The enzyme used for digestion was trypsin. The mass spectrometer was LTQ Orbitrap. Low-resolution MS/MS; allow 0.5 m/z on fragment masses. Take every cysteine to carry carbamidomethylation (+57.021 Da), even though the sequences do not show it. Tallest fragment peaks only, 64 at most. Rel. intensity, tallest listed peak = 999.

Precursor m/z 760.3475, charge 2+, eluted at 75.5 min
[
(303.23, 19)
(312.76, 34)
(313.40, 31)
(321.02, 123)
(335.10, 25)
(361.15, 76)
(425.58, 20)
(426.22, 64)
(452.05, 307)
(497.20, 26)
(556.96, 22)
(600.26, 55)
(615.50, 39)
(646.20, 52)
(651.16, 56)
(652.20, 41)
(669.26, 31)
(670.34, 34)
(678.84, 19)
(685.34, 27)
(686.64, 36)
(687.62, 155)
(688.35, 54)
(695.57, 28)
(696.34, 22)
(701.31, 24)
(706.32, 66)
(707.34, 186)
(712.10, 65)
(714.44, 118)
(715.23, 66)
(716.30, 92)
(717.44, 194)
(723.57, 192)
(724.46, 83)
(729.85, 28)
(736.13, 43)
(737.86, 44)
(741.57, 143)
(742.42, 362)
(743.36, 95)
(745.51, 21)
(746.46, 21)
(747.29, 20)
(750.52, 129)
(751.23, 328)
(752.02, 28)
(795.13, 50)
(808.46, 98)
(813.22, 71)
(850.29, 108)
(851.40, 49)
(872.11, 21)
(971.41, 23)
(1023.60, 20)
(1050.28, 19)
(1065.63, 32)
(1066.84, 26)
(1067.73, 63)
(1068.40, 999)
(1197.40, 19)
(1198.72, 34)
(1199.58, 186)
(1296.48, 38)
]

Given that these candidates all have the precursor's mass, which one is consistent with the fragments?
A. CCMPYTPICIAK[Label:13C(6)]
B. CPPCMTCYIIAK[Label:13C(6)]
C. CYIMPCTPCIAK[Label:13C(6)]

Option A: CCMPYTPICIAK[Label:13C(6)].

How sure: 0.99
What each peak is:
497.20 y4
707.34 y6
808.46 y7
971.41 y8
1068.40 y9
1199.58 y10
600.26 y10^2
321.02 b2
452.05 b3
712.10 b5
813.22 b6
1296.48 b10
795.13 b6-H2O
751.23 prec-H2O^2